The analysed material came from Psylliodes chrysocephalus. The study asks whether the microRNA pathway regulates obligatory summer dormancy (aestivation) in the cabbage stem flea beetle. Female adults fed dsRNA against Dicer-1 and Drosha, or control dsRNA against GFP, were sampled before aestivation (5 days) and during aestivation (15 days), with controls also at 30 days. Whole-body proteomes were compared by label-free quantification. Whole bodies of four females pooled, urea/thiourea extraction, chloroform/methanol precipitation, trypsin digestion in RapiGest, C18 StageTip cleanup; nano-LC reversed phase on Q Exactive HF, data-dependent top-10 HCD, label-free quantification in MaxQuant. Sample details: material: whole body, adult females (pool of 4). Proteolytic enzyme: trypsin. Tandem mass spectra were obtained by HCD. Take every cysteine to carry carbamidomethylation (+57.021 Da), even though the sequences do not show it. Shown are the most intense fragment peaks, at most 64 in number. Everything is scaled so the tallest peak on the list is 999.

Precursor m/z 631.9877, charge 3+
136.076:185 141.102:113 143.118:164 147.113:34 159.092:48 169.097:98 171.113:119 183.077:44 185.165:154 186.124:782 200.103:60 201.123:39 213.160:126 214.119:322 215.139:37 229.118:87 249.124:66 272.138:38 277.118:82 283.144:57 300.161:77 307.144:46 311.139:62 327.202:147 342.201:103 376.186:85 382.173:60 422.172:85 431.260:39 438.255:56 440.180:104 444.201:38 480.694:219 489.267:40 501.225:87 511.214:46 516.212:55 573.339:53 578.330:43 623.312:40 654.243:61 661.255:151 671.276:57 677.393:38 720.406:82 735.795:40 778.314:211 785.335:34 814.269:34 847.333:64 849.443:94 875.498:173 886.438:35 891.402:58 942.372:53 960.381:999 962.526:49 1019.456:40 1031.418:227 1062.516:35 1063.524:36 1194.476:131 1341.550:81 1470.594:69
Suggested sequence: HGSEGYFLQPTVFANVK
Estimated probability: 90%
Other candidates: none
Modified residues: none; Molecular formula: C88H128N22O25; Theoretical neutral mass: 1892.9421 Da; Share of listed intensity explained: 14%; Bond coverage: 7 of 16; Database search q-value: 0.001; Source protein: Aldehyde dehydrogenase domain-containing protein (PSYICH_LOCUS13986, A0A9P0GKG8); Location: 386-402
Marked peaks: 136.076 [imm(Y)]; 147.113 [y1]; 431.260 [y4]; 438.255 [y8^2]; 501.225 [b9-H2O^2]; 578.330 [y5]; 677.393 [y6]; 778.314 [b7]; 875.498 [y8]; 891.402 [b8]; 1019.456 [b9]
Likely co-fragmented peptide: GIEIEFAQNLK, 2+, precursor 631.34. Ions: 171.113 [b2]; 573.339 [y5]; 720.406 [y6]; 849.443 [y7]; 962.526 [y8]